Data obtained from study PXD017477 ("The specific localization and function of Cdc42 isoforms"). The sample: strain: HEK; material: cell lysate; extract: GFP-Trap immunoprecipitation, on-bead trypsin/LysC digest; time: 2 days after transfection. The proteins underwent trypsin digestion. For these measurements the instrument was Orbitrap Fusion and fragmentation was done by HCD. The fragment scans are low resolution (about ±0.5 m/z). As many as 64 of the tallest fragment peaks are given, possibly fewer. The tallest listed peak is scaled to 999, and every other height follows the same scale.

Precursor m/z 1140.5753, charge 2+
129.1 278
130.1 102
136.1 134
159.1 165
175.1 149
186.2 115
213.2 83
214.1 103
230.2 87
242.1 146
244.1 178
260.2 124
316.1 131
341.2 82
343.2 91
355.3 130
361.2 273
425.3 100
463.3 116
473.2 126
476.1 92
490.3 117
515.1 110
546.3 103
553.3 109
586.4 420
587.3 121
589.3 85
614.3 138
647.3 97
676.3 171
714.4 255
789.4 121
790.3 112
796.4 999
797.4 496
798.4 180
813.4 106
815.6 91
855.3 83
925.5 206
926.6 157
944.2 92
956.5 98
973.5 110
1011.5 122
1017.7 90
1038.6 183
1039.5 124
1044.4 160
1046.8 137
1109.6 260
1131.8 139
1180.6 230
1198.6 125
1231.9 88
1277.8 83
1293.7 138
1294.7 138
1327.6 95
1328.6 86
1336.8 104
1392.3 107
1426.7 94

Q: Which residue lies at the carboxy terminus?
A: That is lysine (K).

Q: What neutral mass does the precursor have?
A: 2279.136 Da, obtained as 2 × (m/z − 1.00728).

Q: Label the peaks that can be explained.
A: [(490.3, "y4"), (589.3, "y5 +V"), (1017.7, "y8 +EWL"), (1046.8, "y19^2"), (546.3, "b6"), (647.3, "b7 +T"), (129.1, "y1-H2O"), (473.2, "y4-NH3"), (1044.4, "b11-NH3"), (676.3, "a8"), (242.1, "b3-H2O or y2-H2O"), (260.2, "y2 or b3"), (343.2, "b4-H2O or y3-H2O"), (361.2, "y3 or b4"), (789.4, "a9 or y13^2"), (1131.8, "parent-H2O^2"), (159.1, "imm. W")]

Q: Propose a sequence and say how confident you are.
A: TSATKGTGLDEAMEWLVETLK 0.99